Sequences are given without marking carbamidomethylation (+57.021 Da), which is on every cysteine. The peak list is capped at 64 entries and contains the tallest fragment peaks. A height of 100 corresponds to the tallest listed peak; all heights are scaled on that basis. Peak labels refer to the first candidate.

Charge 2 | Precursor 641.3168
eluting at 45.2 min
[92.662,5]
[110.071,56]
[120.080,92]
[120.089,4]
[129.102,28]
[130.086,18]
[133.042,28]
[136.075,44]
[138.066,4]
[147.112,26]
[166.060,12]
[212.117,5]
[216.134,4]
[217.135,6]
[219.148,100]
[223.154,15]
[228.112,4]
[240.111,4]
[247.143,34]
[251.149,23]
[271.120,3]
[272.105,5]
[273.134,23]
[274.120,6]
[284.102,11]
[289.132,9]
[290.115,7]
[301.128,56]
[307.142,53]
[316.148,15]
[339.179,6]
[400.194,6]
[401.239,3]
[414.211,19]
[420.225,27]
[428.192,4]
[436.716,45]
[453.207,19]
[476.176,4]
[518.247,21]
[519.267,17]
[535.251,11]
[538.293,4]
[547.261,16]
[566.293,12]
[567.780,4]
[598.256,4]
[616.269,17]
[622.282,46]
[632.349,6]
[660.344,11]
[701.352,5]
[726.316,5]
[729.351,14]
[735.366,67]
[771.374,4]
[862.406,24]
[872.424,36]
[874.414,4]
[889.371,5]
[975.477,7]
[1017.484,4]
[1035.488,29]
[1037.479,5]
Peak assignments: 147.112 y1 | 307.142 y2 | 420.225 y3 | 535.251 y4 | 622.282 y5 | 735.366 y6 | 872.424 y7 | 436.716 y7++ | 1035.488 y8 | 518.247 y8++ | 567.780 y9++ | 247.143 b2 | 547.261 b4 | 660.344 b5 | 862.406 b7 | 975.477 b8 | 129.102 y1-H2O | 130.086 y1-NH3 | 289.132 y2-H2O | 290.115 y2-NH3 | 1017.484 y8-H2O | 219.148 a2 | 519.267 a4 | 632.349 a5 | 223.154 internal-HL-CO | 251.149 internal-HL | 273.134 internal-YH-CO | 274.120 internal-LC | 301.128 internal-YH | 316.148 internal-LSD | 400.194 internal-VYH | 414.211 internal-YHL | 453.207 internal-HLSD | 476.176 internal-SDLC | 110.071 imm H | 120.080 imm F | 133.042 imm C(cam) | 136.075 imm Y
Best candidate: FVYHLSDLCK, probability 99%
PTMs: only the fixed ones
Elemental formula: C59H88N14O16S
Calculated monoisotopic mass: 1280.6223 Da
Mass error: -2.6 ppm
Backbone bonds with an ion: 9 of 9
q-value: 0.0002
Measured neutral mass: 1280.619 Da
Residues whose order the peaks leave open: none

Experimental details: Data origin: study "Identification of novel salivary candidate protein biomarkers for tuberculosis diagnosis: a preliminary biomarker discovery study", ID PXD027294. Source species: Homo sapiens. Sample conditions: material: saliva. Enzyme used for proteolysis: trypsin. Instrument = Q Exactive; fragmentation = HCD.